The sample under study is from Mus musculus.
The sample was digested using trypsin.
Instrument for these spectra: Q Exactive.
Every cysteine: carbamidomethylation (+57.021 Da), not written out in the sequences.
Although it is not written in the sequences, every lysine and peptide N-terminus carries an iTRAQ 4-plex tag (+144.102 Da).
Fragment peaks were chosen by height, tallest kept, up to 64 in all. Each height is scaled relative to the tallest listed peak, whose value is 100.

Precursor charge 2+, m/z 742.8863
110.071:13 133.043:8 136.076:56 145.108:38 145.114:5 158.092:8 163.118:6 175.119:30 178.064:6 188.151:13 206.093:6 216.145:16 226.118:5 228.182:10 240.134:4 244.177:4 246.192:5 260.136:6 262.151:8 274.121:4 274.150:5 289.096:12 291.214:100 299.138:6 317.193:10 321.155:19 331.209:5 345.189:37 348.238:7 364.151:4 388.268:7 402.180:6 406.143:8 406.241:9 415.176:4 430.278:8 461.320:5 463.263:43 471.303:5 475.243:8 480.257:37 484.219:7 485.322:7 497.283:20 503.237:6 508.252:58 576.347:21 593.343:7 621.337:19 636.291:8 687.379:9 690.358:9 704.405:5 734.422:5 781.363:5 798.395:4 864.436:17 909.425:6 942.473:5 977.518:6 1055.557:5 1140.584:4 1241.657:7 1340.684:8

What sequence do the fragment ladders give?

A precursor at m/z 742.8863 with charge 2+ means a neutral mass of 1483.758 Da.

y ions, from the C-terminus, starting at water plus a proton (19.018):
y1 291.214: +272.196 = K(+144.10)
y2 406.241: +115.027 = D
y3 463.263: +57.022 = G
y4 576.347: +113.084 = L/I
y5 704.405: +128.058 = Q
y6 864.436: +160.031 = C(+57.02)
y7 977.518: +113.082 = L/I
y8 1140.584: +163.066 = Y
Final y -> MH+: 344.18 = a gap that could be A + E, after taking off the terminal +144.10

For the b series, read from the N-terminus and start from a proton (1.007):
b1 216.145: +215.138 = A with the terminal +144.10
b2 345.189: +129.044 = E
b3 508.252: +163.063 = Y
b4 621.337: +113.085 = L/I
b5 781.363: +160.026 = C(+57.02)
b6 909.425: +128.062 = Q

The peptide assignment is AEYLCQIGDK, for which the calculated mass is 1483.758 Da. The masses do not tell L from I, so that choice is not read from the ladders.

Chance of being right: 99%
Identified fragments: y1 +K 291.214, y2 +D 406.241, y3 +G 463.263, y4 +I 576.347, y5 +Q 704.405, y6 +C 864.436, y7 +L 977.518, y8 +Y 1140.584, b1 +A 216.145, b2 +E 345.189, b3 +Y 508.252, b4 +L 621.337, b5 +C 781.363, b6 +Q 909.425, y5-NH3 687.379, a1 188.151, a2 317.193, a3 480.257, a4 593.343, LC internal 274.121, CQ internal 289.096, LCQ internal 402.180, imm(C(cam)) 133.043, imm(Y) 136.076, whole tag 145.108